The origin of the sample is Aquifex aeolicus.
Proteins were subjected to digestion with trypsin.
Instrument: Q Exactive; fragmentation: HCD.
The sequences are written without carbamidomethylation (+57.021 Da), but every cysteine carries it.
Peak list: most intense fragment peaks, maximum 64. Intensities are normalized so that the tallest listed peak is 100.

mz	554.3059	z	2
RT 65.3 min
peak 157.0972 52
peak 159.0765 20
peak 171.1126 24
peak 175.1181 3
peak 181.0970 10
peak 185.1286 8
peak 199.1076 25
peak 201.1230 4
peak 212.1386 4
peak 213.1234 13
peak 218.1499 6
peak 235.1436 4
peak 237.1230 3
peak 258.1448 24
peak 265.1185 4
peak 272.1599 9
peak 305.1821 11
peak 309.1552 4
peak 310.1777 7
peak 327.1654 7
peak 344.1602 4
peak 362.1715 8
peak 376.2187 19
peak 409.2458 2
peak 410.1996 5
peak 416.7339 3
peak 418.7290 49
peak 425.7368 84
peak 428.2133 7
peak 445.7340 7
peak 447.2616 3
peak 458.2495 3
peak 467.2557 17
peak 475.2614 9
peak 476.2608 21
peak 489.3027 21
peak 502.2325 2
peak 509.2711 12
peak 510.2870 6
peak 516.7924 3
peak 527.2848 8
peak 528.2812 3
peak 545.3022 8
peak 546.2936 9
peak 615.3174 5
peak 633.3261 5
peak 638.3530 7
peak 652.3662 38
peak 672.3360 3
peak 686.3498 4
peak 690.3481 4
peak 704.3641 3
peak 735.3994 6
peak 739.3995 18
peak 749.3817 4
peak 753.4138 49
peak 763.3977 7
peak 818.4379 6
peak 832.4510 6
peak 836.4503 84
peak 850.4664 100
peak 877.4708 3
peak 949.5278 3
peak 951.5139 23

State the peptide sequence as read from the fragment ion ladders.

The precursor at m/z 554.3059 with charge 2+ has a neutral mass of 1106.597 Da.

The y series is read from the C-terminus and starts from water plus a proton (19.018):
y2 310.1777: +291.1599 = a gap, perhaps K + Y
y3 409.2458: +99.0681 = V
y4 510.2870: +101.0412 = T
y5 638.3530: +128.0660 = Q
y6 739.3995: +101.0465 = T
y7 836.4503: +97.0508 = P
y8 949.5278: +113.0775 = L/I
Taking the last y ion from MH+ leaves 158.08 = a gap, perhaps A + S, or G + T

Stepping through the b ions from the N-terminus, beginning from a proton (1.007):
b2 159.0765: +158.0692 = a gap, perhaps A + S, or G + T
b3 272.1599: +113.0834 = L/I

So far the sequence reads (158.0692 Da)LPTQTV(291.1599 Da), with masses in place of the unread parts. Each L may be isoleucine.

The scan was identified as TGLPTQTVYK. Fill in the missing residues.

Gap 158.0692 -> TG (158.069)
Gap 291.1599 -> YK (291.158)
Peptide mass: 1106.597 Da (calculated).

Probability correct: 99%
Assigned peaks: 159.0765 (b2), 272.1599 (b3), 309.1552 (int PTQ-H2O), 310.1777 (y2), 327.1654 (int PTQ), 409.2458 (y3), 418.7290 (y7 2+), 428.2133 (int PTQT), 510.2870 (y4), 527.2848 (int PTQTV), 545.3022 (p-H2O 2+), 638.3530 (y5), 690.3481 (int PTQTVY), 739.3995 (y6), 818.4379 (y7-H2O), 836.4503 (y7), 949.5278 (y8)